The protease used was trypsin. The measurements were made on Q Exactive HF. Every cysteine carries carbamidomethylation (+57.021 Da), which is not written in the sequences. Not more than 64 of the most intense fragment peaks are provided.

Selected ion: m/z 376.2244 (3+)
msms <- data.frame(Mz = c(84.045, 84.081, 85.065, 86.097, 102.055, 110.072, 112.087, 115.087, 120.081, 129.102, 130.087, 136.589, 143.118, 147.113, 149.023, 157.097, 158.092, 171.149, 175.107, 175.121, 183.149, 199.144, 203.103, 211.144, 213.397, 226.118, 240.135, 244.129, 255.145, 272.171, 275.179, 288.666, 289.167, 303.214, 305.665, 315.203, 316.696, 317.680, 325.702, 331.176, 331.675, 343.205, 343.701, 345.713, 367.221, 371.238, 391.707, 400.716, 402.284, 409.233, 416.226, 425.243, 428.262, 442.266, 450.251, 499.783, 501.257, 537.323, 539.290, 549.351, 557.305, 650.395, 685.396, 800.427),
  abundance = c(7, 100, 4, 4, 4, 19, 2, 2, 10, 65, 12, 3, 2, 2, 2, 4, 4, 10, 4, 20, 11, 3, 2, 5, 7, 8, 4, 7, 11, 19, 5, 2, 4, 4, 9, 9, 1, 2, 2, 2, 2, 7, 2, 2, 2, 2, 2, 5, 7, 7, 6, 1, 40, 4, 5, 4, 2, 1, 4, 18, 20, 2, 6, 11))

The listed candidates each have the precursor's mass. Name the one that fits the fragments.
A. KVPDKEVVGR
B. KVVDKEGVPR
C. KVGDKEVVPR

KVVDKEGVPR, choice B.

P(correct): 99%
Peak annotations:
Imm-E-H2O 84.045
Imm-K-NH3 84.081
Imm-E 102.055
Imm-R-NH3 112.087
y2++ 136.589
y1-NH3 158.092
y1 175.121
b2-NH3 211.144
y2-NH3 255.145
y2 272.171
y6++ 343.205
y3 371.238
y7-H2O++ 391.707
y7++ 400.716
b4-NH3 425.243
y4 428.262
b4 442.266
y8++ 450.251
y9++ 499.783
y5-H2O 539.290
y5 557.305
y6 685.396
y7 800.427